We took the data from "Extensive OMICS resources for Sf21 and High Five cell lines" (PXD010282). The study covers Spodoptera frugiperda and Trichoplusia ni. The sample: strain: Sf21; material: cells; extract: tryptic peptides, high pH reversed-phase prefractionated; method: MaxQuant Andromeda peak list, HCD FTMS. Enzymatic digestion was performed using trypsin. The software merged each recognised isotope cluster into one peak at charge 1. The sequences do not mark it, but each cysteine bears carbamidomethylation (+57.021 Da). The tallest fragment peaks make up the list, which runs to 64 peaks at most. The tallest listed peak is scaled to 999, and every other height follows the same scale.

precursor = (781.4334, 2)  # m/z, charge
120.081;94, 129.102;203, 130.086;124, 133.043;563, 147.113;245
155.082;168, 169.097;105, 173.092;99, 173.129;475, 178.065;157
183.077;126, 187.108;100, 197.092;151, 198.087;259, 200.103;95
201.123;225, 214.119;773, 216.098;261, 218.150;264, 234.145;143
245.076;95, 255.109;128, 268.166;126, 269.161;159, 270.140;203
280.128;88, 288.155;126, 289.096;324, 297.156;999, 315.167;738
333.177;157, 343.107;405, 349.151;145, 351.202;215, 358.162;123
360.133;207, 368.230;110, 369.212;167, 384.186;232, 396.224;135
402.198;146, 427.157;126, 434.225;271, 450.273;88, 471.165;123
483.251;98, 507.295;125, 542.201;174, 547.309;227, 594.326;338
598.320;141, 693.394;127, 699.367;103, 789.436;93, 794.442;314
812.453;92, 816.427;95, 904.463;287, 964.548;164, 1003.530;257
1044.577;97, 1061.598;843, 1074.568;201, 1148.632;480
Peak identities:
297.156  b3-H2O
1061.598  y10
214.119  b2
315.167  b3
1148.632  y11
173.129  int(TV-CO)
594.326  y5
794.442  y7
216.098  int(NT)
198.087  int(NT-H2O)
147.113  y1
201.123  int(TV)
129.102  y1-H2O
155.082  int(PG)
369.212  int(PGIT)
964.548  y9
197.092  b2-NH3
402.198  int(NTVS)
349.151  int(SNF)
598.320  b6
396.224  b4-H2O
693.394  y6
268.166  int(PGI)
288.155  int(TVS)
507.295  y4
130.086  y1-NH3
169.097  int(VS-H2O)
187.108  int(VS)
1044.577  y10-NH3
120.081  imm F
Putative peptide: VNTVSPGITVSNFVK
Confidence in the match: 0.99
Calculated monoisotopic mass: 1560.8512 Da; Backbone bonds with an ion: 10 of 14; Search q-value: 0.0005; Precursor neutral mass: 1560.852 Da; Order not shown by the fragments: V1-N2, G7-I8, N12-V14